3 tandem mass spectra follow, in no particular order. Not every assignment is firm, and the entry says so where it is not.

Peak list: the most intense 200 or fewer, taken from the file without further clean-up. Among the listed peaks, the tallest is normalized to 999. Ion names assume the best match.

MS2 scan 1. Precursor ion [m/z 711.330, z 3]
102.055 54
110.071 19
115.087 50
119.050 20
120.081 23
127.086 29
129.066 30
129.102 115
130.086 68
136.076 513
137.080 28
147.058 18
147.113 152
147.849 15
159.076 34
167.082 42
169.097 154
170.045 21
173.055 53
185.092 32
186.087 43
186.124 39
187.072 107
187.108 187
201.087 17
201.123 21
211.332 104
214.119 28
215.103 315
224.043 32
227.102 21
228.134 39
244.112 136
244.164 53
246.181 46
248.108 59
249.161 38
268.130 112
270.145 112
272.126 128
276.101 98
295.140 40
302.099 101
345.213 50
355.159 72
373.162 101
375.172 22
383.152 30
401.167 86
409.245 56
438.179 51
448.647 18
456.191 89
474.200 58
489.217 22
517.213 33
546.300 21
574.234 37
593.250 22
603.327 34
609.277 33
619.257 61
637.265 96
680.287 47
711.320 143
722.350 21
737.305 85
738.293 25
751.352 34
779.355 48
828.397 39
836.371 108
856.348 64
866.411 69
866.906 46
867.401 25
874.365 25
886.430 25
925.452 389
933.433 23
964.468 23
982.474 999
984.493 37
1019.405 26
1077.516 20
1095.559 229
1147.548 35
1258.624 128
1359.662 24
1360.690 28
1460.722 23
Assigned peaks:
immonium E	102.055
immonium H	110.071
int. GA	129.066
y1-H2O	129.102
y1-NH3	130.086
immonium Y	136.076
immonium Y isotope	137.080
y1	147.113
int. GE-CO	159.076
int. DG	173.055
int. GAG	186.087
int. GE	187.072
a2	187.108
b2	215.103
int. EP	227.102
y2	246.181
int. C[+71.0371]T-CO	248.108
b3	272.126
int. C[+71.0371]T	276.101
int. DGE	302.099
b4	401.167
y3	409.245
int. PC[+71.0371]TT	474.200
int. PD[-18.0106]GAGH	517.213
y4	546.300
y5	603.327
int. PC[+71.0371]TTY	637.265
y14-NH3++	722.350
y8	828.397
b8-H2O	856.348
y16++	866.411
y16++ isotope	866.906
y16++ 2nd isotope	867.401
b8	874.365
y9	925.452
y10-H2O	964.468
y10	982.474
b9-H2O	1019.405
y11	1095.559
y12	1258.624
y13	1359.662
y14	1460.722
Possible sequences:
#1 VDGEPC[+71.0371]TTYIGPD[-18.0106]GAGHYVK	40%

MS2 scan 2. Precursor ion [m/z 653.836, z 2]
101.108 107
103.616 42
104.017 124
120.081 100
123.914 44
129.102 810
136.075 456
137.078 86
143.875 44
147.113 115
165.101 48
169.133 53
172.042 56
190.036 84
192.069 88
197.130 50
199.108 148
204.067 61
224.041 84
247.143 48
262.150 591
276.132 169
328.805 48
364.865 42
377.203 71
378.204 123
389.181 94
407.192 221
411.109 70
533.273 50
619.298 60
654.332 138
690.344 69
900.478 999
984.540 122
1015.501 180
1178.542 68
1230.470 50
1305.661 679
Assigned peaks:
a1	101.108
immonium Y	136.075
immonium Y isotope	137.078
y2	262.150
b3-H2O	389.181
b3	407.192
y5	619.298
y6	690.344
y8	900.478
y9	1015.501
Possible sequences:
#1 KYDPLAVE[+14.0157]DSR	60%
#2 KYDPLAVED[+14.0157]SR	25%
Localization is not certain.

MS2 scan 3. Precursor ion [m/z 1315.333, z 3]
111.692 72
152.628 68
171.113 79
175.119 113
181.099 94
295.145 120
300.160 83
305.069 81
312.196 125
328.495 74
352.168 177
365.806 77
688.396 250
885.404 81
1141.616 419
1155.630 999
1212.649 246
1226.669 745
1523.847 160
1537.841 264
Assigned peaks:
int. GI	171.113
y1	175.119
b2	295.145
b3	352.168
y6	688.396
y11	1155.630
y12	1226.669
y15	1537.841
Possible sequences:
#1 FFGIGESQLEADLEDIIDAQTNPTIAPLAADGE[+14.0157]VTLR	35%

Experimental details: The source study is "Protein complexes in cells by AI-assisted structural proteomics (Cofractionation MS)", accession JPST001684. Species sampled: Bacillus subtilis subsp. subtilis str. 168. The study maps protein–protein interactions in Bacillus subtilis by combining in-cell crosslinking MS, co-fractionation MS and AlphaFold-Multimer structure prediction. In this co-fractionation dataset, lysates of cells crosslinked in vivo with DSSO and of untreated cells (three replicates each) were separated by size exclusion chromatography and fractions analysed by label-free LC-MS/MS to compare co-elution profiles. Proteins were proteolysed with trypsin. Acquisition was done on Q Exactive.